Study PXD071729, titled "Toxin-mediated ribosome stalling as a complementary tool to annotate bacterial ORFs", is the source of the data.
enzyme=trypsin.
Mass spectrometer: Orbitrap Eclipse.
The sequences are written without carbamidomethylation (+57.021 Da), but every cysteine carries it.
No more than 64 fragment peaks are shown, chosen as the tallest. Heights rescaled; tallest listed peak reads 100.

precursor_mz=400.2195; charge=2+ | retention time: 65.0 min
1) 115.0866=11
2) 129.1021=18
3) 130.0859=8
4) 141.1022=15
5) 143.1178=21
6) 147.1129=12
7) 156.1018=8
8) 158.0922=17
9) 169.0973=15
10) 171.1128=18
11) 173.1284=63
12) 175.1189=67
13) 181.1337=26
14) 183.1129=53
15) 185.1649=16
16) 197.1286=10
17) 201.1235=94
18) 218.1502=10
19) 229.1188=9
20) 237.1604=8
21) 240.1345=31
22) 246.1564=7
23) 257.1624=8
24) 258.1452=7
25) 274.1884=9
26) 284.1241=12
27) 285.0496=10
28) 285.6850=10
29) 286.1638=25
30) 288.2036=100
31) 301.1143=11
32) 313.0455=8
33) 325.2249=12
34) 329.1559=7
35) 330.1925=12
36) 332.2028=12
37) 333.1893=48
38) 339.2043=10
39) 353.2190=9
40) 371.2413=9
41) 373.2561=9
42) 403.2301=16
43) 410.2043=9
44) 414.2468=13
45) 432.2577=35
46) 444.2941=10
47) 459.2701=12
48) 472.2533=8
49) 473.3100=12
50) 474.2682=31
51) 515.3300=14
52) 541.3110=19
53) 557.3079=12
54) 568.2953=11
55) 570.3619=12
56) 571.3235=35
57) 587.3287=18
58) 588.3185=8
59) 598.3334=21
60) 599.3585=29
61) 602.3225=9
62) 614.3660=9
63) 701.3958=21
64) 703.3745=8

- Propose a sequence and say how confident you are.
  {"EVPADLR": "95%"}

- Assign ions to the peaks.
  y_1 175.12
y_2 288.20
y_3 403.23
y_4 474.27
y_5 571.32
y_5²⁺ 286.16
b_2 229.12
y_1-NH3 158.09
a_2 201.12
int PAD 284.12

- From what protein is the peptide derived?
  Putative S-adenosyl-L-methionine-dependent methyltransferase Rv0146 (Rv0146, P9WFJ3), residues 157 to 163.

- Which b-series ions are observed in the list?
  b2.